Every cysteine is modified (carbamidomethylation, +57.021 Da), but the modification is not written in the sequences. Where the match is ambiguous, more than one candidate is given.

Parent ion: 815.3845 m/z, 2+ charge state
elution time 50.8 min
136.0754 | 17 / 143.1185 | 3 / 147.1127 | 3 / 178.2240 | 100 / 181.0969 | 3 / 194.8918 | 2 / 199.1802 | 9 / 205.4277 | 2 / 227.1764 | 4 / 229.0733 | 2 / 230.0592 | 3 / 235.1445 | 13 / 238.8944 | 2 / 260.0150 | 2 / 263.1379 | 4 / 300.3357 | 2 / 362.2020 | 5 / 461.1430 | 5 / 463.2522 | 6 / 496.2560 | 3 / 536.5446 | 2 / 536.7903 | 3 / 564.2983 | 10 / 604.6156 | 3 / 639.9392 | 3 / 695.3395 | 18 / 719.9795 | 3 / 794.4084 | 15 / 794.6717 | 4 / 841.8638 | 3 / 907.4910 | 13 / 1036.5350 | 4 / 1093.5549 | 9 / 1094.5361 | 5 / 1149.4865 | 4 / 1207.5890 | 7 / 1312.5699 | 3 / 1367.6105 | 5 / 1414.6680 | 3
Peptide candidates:
- VYCNGELVMTTGGTK | 0.99
Elemental formula: C68H112N18O24S2
Mass error: +0.4 ppm
Matched intensity: 42%
Cleavages seen: 11 of 14
Neutral mass: 1628.754 Da
Peak assignments:
695.3395 → y7
136.0754 → Imm-Y
794.4084 → y8
907.4910 → y9
235.1445 → a2
564.2983 → y6
1093.5549 → y11
1207.5890 → y12
463.2522 → y5
461.1430 → CNGE internal
362.2020 → y4
1036.5350 → y10
263.1379 → b2
147.1127 → y1

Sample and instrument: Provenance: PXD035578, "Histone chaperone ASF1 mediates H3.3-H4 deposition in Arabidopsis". Sample origin: Arabidopsis thaliana. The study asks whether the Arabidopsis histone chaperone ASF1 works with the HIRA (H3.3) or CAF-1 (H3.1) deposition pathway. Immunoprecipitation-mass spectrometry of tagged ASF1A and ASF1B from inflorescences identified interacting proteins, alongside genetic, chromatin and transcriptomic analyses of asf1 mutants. Sample details: strain: Col-0; method: IP-MS, 140 min gradient, Orbitrap. Proteolysis: trypsin. Precursors were fragmented using HCD.